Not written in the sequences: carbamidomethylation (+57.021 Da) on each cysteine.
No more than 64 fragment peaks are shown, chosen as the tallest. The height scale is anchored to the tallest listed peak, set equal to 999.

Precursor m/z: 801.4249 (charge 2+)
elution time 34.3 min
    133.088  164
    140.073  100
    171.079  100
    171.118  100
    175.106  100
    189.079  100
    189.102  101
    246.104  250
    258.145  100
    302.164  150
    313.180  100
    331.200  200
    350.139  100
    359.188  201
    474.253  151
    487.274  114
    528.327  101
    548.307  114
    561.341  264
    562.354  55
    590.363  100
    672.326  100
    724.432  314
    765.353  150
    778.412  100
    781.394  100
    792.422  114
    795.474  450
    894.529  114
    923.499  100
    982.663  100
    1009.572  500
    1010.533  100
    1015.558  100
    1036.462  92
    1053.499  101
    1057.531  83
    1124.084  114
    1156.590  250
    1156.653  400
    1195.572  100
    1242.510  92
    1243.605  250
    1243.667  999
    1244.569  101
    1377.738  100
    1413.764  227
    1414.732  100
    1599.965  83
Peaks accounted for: {"561.34": "y5", "724.43": "y6", "795.47": "y7", "894.53": "y8", "1009.57": "y9", "1156.65": "y10", "1243.67": "y11", "1413.76": "y13", "246.10": "b3", "359.19": "b4", "778.41": "y7-NH3", "171.08": "b2-H2O", "331.20": "a4", "792.42": "precursor-H2O 2+", "171.12": "internal-GL", "258.15": "internal-SGL", "350.14": "internal-SFD"}
Top hit: TSGLSFDVAYTSLLK, 0.99
Modified residues: none | Chemical formula: C73H116N16O24 | Theoretical neutral mass: 1600.8348 Da | Explained intensity: 55% | Bond coverage: 9 of 14 | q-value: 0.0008 | Protein: Phosphoglycerate mutase (T265_13130, A0A075A546) | Location: 47-61 | Protein's organism: Opisthorchis viverrini | Residues the ladder does not order: T1-S2, T11-K15

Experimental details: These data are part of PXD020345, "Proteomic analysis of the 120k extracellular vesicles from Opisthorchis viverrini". This one is from Opisthorchis viverrini. Experimental condition: material: 120k extracellular vesicles from adult worm excretory/secretory products; medium: RPMI 1640 with 1% glucose; extract: intravesicular cargo proteins (sonication release); fraction: gel slice 5. Proteins were proteolysed with trypsin. MS used: TripleTOF 6600.